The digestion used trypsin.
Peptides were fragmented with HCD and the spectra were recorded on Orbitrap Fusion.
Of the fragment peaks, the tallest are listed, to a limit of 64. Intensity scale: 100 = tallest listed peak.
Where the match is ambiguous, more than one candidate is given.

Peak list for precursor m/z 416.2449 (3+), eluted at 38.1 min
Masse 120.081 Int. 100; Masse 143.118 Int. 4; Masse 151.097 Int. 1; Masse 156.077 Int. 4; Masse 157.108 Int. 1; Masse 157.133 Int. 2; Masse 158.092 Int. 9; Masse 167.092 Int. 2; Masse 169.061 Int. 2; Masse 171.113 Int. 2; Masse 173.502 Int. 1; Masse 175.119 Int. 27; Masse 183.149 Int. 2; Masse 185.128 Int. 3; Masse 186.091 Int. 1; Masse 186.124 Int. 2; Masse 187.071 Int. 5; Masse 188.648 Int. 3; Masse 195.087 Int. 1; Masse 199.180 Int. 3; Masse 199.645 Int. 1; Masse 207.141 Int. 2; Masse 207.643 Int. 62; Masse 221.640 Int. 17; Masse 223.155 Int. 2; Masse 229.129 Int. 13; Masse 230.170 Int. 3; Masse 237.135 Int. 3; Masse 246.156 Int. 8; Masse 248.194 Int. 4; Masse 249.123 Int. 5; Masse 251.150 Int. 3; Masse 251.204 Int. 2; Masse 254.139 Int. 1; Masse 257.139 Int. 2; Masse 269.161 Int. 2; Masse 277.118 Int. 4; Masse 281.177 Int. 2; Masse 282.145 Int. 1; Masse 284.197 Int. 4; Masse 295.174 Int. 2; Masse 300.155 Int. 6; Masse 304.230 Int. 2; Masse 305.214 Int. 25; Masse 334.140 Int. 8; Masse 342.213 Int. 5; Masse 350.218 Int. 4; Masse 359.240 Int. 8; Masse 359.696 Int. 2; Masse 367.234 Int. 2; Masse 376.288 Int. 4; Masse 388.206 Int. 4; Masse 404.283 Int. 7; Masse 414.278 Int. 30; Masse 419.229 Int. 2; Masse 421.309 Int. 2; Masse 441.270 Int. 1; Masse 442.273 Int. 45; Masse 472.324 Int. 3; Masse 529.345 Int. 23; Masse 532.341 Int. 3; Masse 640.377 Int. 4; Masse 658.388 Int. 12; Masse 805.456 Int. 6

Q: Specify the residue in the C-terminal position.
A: Arginine, symbol R.

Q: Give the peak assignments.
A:
- 120.081: Imm-F
- 442.273: b(1)
- 414.278: a(1)
- 175.119: y(1)
- 305.214: intact tag
- 529.345: y(5)
- 221.640: b(1)²⁺
- 229.129: y(2)-NH3
- 658.388: y(6)
- 158.092: y(1)-NH3
- 359.240: y(3)
- 246.156: y(2)
- 334.140: internal FEG
- 805.456: y(7)
- 300.155: internal EGL
- 249.123: internal FE-CO
- 187.071: internal EG
- 342.213: y(3)-NH3
- 388.206: b(4)²⁺
- 640.377: y(6)-H2O
- 284.197: internal GLI
- 277.118: internal FE
- 143.118: internal GL-CO
- 185.128: internal IA
- 472.324: y(4)
- 169.061: internal EG-H2O
- 295.174: b(2)²⁺
- 359.696: b(3)²⁺
- 157.133: internal IA-CO
- 171.113: internal GL
- 157.108: y(1)-H2O
- 282.145: internal EGL-H2O

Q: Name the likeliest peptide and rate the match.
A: (tmtpro)-HFEGLIAR [99%]

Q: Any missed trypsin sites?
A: None.